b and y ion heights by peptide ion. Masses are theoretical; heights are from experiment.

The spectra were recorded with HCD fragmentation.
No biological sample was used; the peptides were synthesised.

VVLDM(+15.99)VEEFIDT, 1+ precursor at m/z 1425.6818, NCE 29
    [199.144, 11] (b2+)
    [312.228, 3] (b3+)
    [348.177, 2] (y3+)
    [427.255, 20] (b4+)
    [495.245, 2] (y4+)
    [574.291, 100] (b5+)
    [673.359, 67] (b6+)
    [753.330, 2] (y6+)
    [802.401, 47] (b7+)
    [931.444, 72] (b8+)
    [1078.513, 65] (b9+)
    [1191.597, 11] (b10+)
    [1306.624, 4] (b11+)

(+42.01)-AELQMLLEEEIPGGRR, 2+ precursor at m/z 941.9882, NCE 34
    [175.119, 37] (y1+)
    [243.098, 58] (b2+)
    [331.220, 2] (y2+)
    [356.182, 100] (b3+)
    [388.242, 2] (y3+)
    [445.263, 3] (y4+)
    [457.246, 14] (y8++)
    [484.240, 80] (b4+)
    [521.767, 5] (y9++)
    [542.316, 47] (y5+)
    [578.309, 10] (y10++)
    [615.281, 88] (b5+)
    [634.852, 11] (y11++)
    [655.400, 28] (y6+)
    [700.372, 16] (y12++)
    [728.365, 47] (b6+)
    [764.401, 12] (y13++)
    [784.442, 14] (y7+)
    [820.943, 55] (y14++)
    [841.449, 19] (b7+)
    [885.464, 6] (y15++)
    [913.485, 21] (y8+)
    [970.491, 7] (b8+)
    [1042.528, 14] (y9+)
    [1155.612, 16] (y10+)
    [1268.696, 10] (y11+)
    [1399.736, 9] (y12+)
    [1527.795, 4] (y13+)
    [1708.857, 4] (b15+)

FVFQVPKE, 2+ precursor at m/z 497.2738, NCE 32
    [148.060, 2] (y1+)
    [247.144, 23] (b2+)
    [276.155, 5] (y2+)
    [373.208, 100] (y3+)
    [374.205, 13] (y6++)
    [394.213, 2] (b3+)
    [472.277, 21] (y4+)
    [522.271, 3] (b4+)
    [600.335, 6] (y5+)
    [747.404, 38] (y6+)
    [846.472, 5] (y7+)

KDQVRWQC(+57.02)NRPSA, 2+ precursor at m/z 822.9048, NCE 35
    [274.140, 13] (y3+)
    [627.357, 6] (b5+)
    [686.339, 32] (b10++)
    [701.344, 100] (y11++)
    [704.314, 6] (y6+)
    [758.857, 10] (y12++)
    [778.381, 3] (b12++)
    [832.373, 6] (y7+)
    [941.495, 3] (b7+)
    [1018.452, 16] (y8+)

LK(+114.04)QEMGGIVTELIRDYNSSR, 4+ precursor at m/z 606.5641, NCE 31
    [175.119, 2] (y1+)
    [356.229, 3] (b2+)
    [401.200, 2] (b6++)
    [429.711, 2] (b7++)
    [449.212, 2] (y7++)
    [451.897, 2] (y11+++)
    [463.226, 1] (y4+)
    [484.288, 2] (b3+)
    [484.920, 1] (y12+++)
    [486.253, 2] (b8++)
    [505.754, 4] (y8++)
    [562.296, 12] (y9++)
    [613.330, 8] (b4+)
    [626.289, 3] (y5+)
    [626.818, 25] (y10++)
    [677.341, 89] (y11++)
    [726.876, 100] (y12++)
    [744.371, 4] (b5+)
    [770.722, 1] (y19+++)
    [783.418, 8] (y13++)
    [801.392, 2] (b6+)
    [811.928, 10] (y14++)
    [840.439, 41] (y15++)
    [858.414, 24] (b7+)
    [905.959, 2] (y16++)
    [971.498, 10] (b8+)
    [1070.566, 1] (b9+)

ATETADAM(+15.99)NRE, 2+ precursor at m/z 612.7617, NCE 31
    [148.060, 4] (y1+)
    [173.092, 49] (b2+)
    [302.135, 14] (b3+)
    [304.162, 6] (y2+)
    [376.156, 3] (y6++)
    [403.182, 18] (b4+)
    [418.204, 19] (y3+)
    [462.198, 8] (y8++)
    [474.219, 5] (b5+)
    [526.719, 7] (y9++)
    [565.240, 28] (y4+)
    [577.243, 8] (y10++)
    [589.246, 6] (b6+)
    [636.277, 57] (y5+)
    [660.284, 6] (b7+)
    [751.304, 100] (y6+)
    [822.341, 84] (y7+)
    [923.389, 94] (y8+)
    [1052.431, 48] (y9+)

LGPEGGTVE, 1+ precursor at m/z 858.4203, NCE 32
    [148.060, 1] (y1+)
    [247.129, 11] (y2+)
    [268.166, 11] (b3+)
    [397.208, 31] (b4+)
    [405.198, 3] (y4+)
    [454.230, 14] (b5+)
    [462.219, 9] (y5+)
    [511.251, 19] (b6+)
    [591.262, 4] (y6+)
    [612.299, 27] (b7+)
    [688.315, 100] (y7+)
    [711.367, 24] (b8+)
    [745.336, 28] (y8+)

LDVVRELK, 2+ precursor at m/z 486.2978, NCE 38
    [147.113, 28] (y1+)
    [229.118, 33] (b2+)
    [260.197, 16] (y2+)
    [322.708, 1] (y5++)
    [328.187, 7] (b3+)
    [372.242, 11] (y6++)
    [389.239, 3] (y3+)
    [429.756, 5] (y7++)
    [545.341, 14] (y4+)
    [583.356, 12] (b5+)
    [644.409, 43] (y5+)
    [712.399, 30] (b6+)
    [743.477, 64] (y6+)
    [825.483, 5] (b7+)
    [858.504, 100] (y7+)

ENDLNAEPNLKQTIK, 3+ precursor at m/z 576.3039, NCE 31
    [147.113, 27] (y1+)
    [244.093, 9] (b2+)
    [260.197, 6] (y2+)
    [359.120, 10] (b3+)
    [361.245, 5] (y3+)
    [422.766, 4] (y7++)
    [471.293, 100] (y8++)
    [489.303, 6] (y4+)
    [535.814, 13] (y9++)
    [571.332, 36] (y10++)
    [617.398, 10] (y5+)
    [628.354, 68] (y11++)
    [684.896, 18] (y12++)
    [730.482, 7] (y6+)
    [742.409, 21] (y13++)
    [799.431, 4] (y14++)
    [844.525, 8] (y7+)
    [941.578, 71] (y8+)
    [1070.620, 6] (y9+)

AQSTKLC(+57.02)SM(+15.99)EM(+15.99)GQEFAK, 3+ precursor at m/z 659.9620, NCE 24
    [147.113, 2] (y1+)
    [200.103, 28] (b2+)
    [218.150, 2] (y2+)
    [287.135, 3] (b3+)
    [365.218, 2] (y3+)
    [413.692, 1] (y7++)
    [478.213, 1] (y8++)
    [494.261, 1] (y4+)
    [512.234, 1] (b9++)
    [551.731, 2] (y9++)
    [576.755, 2] (b10++)
    [595.247, 2] (y10++)
    [650.273, 3] (b11++)
    [675.262, 2] (y11++)
    [679.341, 7] (y6+)
    [731.804, 2] (y12++)
    [789.392, 1] (b7+)
    [795.852, 3] (y13++)
    [807.334, 2] (b14++)
    [826.376, 4] (y7+)
    [846.375, 10] (y14++)
    [876.424, 1] (b8+)
    [880.868, 8] (b15++)
    [889.892, 100] (y15++)
    [955.419, 4] (y8+)

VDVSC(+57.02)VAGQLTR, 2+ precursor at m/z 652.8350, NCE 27
    [175.119, 8] (y1+)
    [215.103, 28] (b2+)
    [276.167, 10] (y2+)
    [314.171, 16] (b3+)
    [389.251, 11] (y3+)
    [401.203, 10] (b4+)
    [452.737, 7] (y8++)
    [496.253, 5] (y9++)
    [517.309, 6] (y4+)
    [545.787, 4] (y10++)
    [561.234, 12] (b5+)
    [574.331, 60] (y5+)
    [645.368, 100] (y6+)
    [660.302, 6] (b6+)
    [731.339, 3] (b7+)
    [744.436, 49] (y7+)
    [904.467, 41] (y8+)
    [916.419, 2] (b9+)
    [991.499, 73] (y9+)
    [1090.567, 12] (y10+)
    [1205.594, 7] (y11+)

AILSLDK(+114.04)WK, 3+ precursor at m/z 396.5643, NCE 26
    [147.113, 11] (y1+)
    [185.128, 50] (b2+)
    [288.169, 2] (y3++)
    [298.213, 4] (b3+)
    [333.192, 23] (y2+)
    [385.245, 4] (b4+)
    [402.224, 13] (y5++)
    [445.740, 11] (y6++)
    [502.282, 16] (y7++)
    [575.330, 29] (y3+)
    [690.357, 78] (y4+)
    [803.441, 67] (y5+)
    [890.473, 100] (y6+)